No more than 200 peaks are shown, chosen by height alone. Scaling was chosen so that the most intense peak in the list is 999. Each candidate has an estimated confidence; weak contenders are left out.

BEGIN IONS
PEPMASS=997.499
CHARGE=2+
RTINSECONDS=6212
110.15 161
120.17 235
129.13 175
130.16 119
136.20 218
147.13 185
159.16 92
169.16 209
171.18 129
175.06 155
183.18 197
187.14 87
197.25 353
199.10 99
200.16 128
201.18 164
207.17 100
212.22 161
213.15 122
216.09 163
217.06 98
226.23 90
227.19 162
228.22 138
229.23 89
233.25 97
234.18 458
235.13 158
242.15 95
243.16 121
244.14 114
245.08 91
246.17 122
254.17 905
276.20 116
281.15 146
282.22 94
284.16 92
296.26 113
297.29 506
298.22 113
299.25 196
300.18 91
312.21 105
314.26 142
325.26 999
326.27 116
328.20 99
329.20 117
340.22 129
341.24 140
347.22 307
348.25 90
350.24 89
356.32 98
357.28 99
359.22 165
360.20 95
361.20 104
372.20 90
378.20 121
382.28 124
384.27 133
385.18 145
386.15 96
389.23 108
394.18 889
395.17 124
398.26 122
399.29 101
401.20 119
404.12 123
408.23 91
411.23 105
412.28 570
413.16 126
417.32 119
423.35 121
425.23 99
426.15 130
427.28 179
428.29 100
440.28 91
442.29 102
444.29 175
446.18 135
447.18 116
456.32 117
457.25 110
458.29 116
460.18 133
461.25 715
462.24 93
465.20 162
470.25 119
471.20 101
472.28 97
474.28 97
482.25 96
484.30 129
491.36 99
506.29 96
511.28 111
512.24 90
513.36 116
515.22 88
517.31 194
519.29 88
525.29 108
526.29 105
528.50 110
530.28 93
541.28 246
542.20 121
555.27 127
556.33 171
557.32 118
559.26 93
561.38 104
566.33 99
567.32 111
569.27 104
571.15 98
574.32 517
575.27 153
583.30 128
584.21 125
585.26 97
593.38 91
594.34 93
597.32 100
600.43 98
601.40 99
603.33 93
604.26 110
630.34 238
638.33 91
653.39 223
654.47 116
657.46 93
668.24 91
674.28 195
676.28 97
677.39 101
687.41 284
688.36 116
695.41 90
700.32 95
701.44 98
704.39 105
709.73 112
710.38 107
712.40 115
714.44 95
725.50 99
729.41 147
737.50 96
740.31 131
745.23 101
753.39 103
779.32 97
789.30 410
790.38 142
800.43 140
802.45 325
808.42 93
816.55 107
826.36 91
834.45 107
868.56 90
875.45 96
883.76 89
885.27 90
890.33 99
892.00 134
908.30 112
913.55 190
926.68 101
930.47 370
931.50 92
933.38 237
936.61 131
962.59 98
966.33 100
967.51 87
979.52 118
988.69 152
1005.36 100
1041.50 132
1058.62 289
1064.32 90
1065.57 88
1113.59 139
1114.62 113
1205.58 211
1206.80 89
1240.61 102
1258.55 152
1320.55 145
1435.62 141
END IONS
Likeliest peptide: [Delta:H(2)C(2)]-IGGASFDDFQQDLLNLSK
Confidence in the match: very likely
Mods: an acetaldehyde adduct on the N-terminus
Monoisotopic mass: 1992.9793 Da
Explained intensity: 33%
Backbone bonds with an ion: 16 of 17
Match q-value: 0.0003
Residues whose order the peaks leave open: I1-G2
Fragment matches: y(1)-18 129.13 | y(1) 147.13 | a(2) 169.16 | b(2) 197.25 | a(3) 226.23 | y(2) 234.18 | b(3) 254.17 | b(4) 325.26 | y(3) 347.22 | b(5)-18 394.18 | b(5)-18 M+1 395.17 | b(5) 412.28 | b(5) M+1 413.16 | y(4) 461.25 | y(4) M+1 462.24 | b(6)-18 541.28 | b(6) 559.26 | y(5) 574.32 | y(5) M+1 575.27 | b(7) 674.28 | y(6) 687.41 | y(6) M+1 688.36 | b(8) 789.30 | b(8) M+1 790.38 | y(7) 802.45 | y(8) 930.47 | y(8) M+1 931.50 | p-18^2 988.69 | y(9) 1058.62 | y(10) 1205.58 | y(12) 1435.62

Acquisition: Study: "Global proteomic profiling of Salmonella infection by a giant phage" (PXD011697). Organism of origin: Salmonella phage SPN3US. Sample conditions: material: cells; medium: M9CA medium with glucose. Proteins were digested with trypsin. The spectra were recorded on Orbitrap Fusion Lumos. MS2 resolution: low (0.5 m/z tolerance).